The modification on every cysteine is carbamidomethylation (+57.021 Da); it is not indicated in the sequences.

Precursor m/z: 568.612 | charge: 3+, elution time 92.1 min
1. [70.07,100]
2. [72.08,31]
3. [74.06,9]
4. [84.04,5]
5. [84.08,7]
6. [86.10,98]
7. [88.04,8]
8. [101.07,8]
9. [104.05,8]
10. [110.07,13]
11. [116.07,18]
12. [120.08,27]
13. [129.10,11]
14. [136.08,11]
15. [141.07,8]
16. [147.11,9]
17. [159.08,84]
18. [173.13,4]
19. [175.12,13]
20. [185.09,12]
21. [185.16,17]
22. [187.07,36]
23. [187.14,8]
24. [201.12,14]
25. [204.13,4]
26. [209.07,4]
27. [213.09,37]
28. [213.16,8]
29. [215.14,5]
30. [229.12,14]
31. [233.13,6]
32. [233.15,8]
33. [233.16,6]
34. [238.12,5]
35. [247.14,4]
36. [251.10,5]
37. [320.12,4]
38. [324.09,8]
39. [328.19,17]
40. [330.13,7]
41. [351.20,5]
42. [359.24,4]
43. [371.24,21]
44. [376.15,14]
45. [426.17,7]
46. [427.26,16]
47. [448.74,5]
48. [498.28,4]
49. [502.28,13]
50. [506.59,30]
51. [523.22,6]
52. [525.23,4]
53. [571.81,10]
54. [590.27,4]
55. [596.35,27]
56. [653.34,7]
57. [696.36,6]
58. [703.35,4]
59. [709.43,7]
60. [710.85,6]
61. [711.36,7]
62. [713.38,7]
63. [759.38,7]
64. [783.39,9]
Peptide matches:
  DAPDYFVLSGHMPVR 99%
Theoretical neutral mass: 1702.8137 Da | Backbone bonds with an ion: 11 of 14 | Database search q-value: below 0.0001 | Protein match: Vacuolar protein (CNAG_01314, J9VKQ6) | Location: 211-225 | Measured neutral mass: 1702.814 Da | Stretches of unproven order: D1-A2, G10-H11, P13-V14
Marked peaks: 70.07 immonium P | 72.08 immonium V | 86.10 immonium L/I | 88.04 a1 | 104.05 immonium M | 110.07 immonium H | 120.08 immonium F | 136.08 immonium Y | 159.08 a2 | 173.13 int(LS-CO) | 175.12 y1 | 185.09 int(PD-CO) | 185.16 int(VL-CO) | 187.07 b2 | 201.12 int(LS) | 213.09 int(PD) | 213.16 int(VL) | 247.14 int(FV) | 371.24 y3 | 376.15 int(PDY) | 426.17 int(DYF) | 448.74 y8++ | 498.28 y9++ | 502.28 y4 | 506.59 y13+++ | 523.22 int(PDYF) | 525.23 int(DYFV) | 571.81 y10++ | 653.34 y11++ | 696.36 y6 | 710.85 y12++ | 711.36 y12++ iso1 | 759.38 y13++ | 783.39 y7

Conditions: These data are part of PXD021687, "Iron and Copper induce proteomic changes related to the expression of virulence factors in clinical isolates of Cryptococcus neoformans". Species: Cryptococcus neoformans VNI. Conditions of this sample: strain: clinical isolate 2807 (VNI); material: cytoplasmic protein extract of yeast cells; medium: minimal medium. Proteins were digested with trypsin. The mass spectrometer was Q Exactive HF.